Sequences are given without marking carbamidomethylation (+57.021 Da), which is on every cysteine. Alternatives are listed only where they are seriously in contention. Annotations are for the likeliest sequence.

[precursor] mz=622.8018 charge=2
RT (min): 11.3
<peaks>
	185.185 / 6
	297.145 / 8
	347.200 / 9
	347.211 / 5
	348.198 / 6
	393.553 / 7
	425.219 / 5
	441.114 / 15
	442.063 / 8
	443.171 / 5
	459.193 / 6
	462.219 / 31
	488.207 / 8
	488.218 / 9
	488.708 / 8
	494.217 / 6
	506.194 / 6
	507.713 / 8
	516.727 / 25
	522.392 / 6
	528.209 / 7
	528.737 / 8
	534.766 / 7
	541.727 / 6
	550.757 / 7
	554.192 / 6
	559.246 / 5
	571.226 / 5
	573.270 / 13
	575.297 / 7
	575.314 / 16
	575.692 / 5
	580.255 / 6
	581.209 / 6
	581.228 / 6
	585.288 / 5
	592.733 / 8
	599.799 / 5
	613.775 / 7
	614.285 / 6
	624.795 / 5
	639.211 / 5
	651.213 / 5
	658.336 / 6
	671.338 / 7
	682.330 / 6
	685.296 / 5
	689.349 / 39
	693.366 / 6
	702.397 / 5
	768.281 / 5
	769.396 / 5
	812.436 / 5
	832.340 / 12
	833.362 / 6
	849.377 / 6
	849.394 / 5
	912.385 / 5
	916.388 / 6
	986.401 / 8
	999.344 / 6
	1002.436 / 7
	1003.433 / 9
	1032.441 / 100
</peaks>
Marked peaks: 347.200 y3 | 488.218 y9 2+ | 516.727 y10 2+ | 573.270 y11 2+ | 575.314 y5 | 614.285 p-NH3 2+ | 671.338 y6-H2O | 689.349 y6 | 849.394 y7 | 1032.441 y10
Possible peptides:
- VIGS[-18.0106]GCNLDTAR (probable, 85%)
Mods: dehydration on S4 | Precursor error: -7.1 ppm | Bonds covered: 7 of 11 | Neutral mass: 1243.589 Da | Stretches of unproven order: S4-G5, L8-D9, T10-R12

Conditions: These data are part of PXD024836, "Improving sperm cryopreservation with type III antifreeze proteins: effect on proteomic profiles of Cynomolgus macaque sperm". Conditions of this sample: organism: Macaca fascicularis; material: sperm. The proteins had been digested by trypsin. Analysis was carried out on timsTOF Pro.